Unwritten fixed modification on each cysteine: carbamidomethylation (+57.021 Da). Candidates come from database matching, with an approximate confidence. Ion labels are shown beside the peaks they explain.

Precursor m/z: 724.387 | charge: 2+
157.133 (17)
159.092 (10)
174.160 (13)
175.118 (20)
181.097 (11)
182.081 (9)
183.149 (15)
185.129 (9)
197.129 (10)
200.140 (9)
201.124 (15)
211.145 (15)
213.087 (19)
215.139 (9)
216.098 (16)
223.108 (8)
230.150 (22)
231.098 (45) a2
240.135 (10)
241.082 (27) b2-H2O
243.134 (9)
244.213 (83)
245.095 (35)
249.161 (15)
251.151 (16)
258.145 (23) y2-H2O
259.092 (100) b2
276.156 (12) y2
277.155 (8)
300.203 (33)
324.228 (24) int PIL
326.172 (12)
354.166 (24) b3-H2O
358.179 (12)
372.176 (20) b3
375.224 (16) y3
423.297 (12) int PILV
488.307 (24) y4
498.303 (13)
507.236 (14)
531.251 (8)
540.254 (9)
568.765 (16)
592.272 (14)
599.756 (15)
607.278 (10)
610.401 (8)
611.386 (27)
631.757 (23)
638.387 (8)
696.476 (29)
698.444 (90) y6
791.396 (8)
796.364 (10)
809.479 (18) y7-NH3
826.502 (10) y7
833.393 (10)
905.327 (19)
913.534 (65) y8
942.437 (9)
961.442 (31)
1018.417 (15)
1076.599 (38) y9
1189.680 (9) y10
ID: EELYSQPILVEK
Estimated probability: 99%
Chemical formula: C66H106N14O22; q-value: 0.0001; Observed mass: 1446.759 Da

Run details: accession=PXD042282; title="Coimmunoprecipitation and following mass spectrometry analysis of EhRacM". Species sampled: Entamoeba histolytica HM-1:IMSS. Sample details: strain: HM-1:IMSS; material: trophozoites; genotype: HA-EhRacM overexpression; treatment: DSP crosslinking; medium: BIS medium; extract: anti-HA co-immunoprecipitation eluate. Protease used: trypsin. Instrument of acquisition: Orbitrap Fusion Lumos.